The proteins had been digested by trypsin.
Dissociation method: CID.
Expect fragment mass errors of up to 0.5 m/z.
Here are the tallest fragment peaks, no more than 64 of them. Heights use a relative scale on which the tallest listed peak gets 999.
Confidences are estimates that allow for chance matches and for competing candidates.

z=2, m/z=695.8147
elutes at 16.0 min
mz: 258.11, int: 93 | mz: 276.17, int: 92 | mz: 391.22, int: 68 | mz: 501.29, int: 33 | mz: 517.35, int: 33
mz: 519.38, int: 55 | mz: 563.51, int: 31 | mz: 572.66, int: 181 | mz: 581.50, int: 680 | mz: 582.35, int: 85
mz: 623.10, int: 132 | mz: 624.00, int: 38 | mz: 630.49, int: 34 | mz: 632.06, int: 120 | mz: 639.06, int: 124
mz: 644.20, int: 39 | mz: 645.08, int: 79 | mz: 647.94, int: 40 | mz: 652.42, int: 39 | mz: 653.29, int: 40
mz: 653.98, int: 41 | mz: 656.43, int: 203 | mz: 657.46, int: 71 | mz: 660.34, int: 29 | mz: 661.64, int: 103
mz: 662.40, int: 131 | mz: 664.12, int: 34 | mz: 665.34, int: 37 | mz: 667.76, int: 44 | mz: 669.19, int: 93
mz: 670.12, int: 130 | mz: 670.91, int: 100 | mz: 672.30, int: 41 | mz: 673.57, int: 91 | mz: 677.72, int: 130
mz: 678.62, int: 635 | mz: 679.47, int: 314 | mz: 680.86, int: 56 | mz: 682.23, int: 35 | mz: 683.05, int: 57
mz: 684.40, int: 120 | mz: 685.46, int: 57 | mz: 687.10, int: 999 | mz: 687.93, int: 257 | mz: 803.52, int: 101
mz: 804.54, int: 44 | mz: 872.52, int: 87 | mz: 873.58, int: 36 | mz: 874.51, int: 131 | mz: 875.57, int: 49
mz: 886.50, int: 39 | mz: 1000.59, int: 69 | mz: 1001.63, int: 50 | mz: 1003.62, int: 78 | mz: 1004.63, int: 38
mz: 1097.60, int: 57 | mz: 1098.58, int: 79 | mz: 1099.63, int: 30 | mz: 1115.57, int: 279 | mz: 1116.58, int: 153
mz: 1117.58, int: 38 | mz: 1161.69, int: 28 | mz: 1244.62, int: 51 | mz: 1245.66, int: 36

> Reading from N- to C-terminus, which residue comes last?
Residue: lysine (K).

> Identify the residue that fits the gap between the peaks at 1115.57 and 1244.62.
Observed difference: 129.05. Matching residue: glutamate (E). Residue mass: 129.04.

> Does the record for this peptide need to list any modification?
No.

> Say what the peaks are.
p-H2O++ at 687.10 | y10++ at 581.50 | b10 at 1115.57 | y5 at 656.43 | b10 M+1 at 1116.58 | b11++ at 623.10 | y7 at 874.51 | y11++ at 639.06 | y6 at 803.52 | y2 at 276.17 | b8 at 872.52 | b10-NH3 at 1098.58 | y8 at 1003.62 | y5 M+1 at 657.46 | b9 at 1000.59 | y3 at 391.22 | b10-H2O at 1097.60 | y4 at 519.38 | b11 at 1244.62 | b9 M+1 at 1001.63 | y7 M+1 at 875.57 | y6 M+1 at 804.54 | y8 M+1 at 1004.63 | b11 M+1 at 1245.66 | b8 M+1 at 873.58 | b5 at 517.35 | b10-NH3 M+1 at 1099.63 | y10 at 1161.69

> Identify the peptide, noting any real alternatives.
#1 NDGTEAFHKDEK 99%

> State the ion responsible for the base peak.
Peak at m/z 687.10, assigned p-H2O++: the whole peptide after loss of water.

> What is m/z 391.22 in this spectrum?
m/z 391.22: y3, the last 3 residues (DEK), charge 1+.

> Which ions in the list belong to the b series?
b5, b8, b9, b10 and b11.